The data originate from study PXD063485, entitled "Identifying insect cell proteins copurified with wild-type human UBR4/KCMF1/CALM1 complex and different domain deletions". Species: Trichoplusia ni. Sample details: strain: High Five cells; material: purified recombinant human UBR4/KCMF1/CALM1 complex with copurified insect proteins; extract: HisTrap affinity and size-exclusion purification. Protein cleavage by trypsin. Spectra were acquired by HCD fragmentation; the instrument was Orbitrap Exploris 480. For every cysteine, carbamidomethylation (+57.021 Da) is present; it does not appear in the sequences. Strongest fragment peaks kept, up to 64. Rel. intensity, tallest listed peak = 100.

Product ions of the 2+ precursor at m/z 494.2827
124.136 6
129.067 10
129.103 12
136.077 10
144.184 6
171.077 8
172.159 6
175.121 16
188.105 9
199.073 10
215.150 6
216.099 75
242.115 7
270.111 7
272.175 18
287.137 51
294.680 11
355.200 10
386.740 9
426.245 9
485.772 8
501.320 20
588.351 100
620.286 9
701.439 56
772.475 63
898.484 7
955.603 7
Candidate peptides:
- TNALSTKPR [very high]
Mods: none | Theoretical neutral mass: 986.5509 Da | Mass error: -0.0 ppm | Share of listed intensity explained: 80% | Backbone bonds with an ion: 6 of 8 | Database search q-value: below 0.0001 | Source protein: Fibrosin-1-like protein isoform X1 (LOC113498910, A0A7E5W377) | Taxon: Trichoplusia ni
Marked peaks: 175.121 y1 | 188.105 a2 | 199.073 b2-NH3 | 216.099 b2 | 270.111 b3-NH3 | 272.175 y2 | 287.137 b3 | 294.680 y5(2+) | 386.740 y7(2+) | 485.772 precursor-NH3(2+) | 501.320 y4 | 588.351 y5 | 701.439 y6 | 772.475 y7